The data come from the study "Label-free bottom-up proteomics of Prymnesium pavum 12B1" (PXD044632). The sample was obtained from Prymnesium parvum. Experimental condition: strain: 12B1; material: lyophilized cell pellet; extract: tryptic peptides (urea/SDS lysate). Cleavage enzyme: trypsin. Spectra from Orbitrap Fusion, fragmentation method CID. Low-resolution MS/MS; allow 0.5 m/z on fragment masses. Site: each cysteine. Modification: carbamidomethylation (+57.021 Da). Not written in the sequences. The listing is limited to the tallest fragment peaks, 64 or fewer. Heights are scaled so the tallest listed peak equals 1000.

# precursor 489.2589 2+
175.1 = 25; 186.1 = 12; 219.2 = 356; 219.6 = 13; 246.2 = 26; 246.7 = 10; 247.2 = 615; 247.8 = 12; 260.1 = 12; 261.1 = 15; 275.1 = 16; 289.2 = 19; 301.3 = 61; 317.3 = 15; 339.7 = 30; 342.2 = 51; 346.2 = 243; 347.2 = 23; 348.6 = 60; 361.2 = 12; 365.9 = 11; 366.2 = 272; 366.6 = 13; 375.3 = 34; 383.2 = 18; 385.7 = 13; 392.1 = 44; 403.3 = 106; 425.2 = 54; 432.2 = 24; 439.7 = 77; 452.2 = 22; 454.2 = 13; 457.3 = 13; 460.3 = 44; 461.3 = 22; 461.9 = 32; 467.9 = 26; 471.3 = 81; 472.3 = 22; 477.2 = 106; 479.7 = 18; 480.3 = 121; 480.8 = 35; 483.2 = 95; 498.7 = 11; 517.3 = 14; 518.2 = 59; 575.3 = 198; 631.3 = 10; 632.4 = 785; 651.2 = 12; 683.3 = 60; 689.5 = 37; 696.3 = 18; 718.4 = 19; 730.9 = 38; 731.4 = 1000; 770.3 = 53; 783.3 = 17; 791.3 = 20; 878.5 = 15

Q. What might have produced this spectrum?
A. VFVGGGNTAR
Est. probability: 99%

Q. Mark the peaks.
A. 731.4 [y(8)], 632.4 [y(7)], 247.2 [b(2)], 219.2 [a(2)], 366.2 [y(8) 2+], 346.2 [b(3)], 575.3 [y(6)], 480.3 [precursor-H2O 2+], 403.3 [b(4)], 439.7 [y(9) 2+], 518.2 [y(5)], 460.3 [b(5)], 375.3 [a(4)], 246.2 [y(2)], 175.1 [y(1)], 347.2 [y(3)], 461.3 [y(4)]

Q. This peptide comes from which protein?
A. Galactose oxidase-like Early set domain-containing protein (AB1Y20_017214, A0AB34IB56), residues 598 to 607.

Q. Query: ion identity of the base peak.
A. The signal at m/z 731.4 is annotated y(8): the last 8 residues (VGGGNTAR), charge 1+.

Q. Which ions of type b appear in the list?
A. b2, b3, b4 and b5.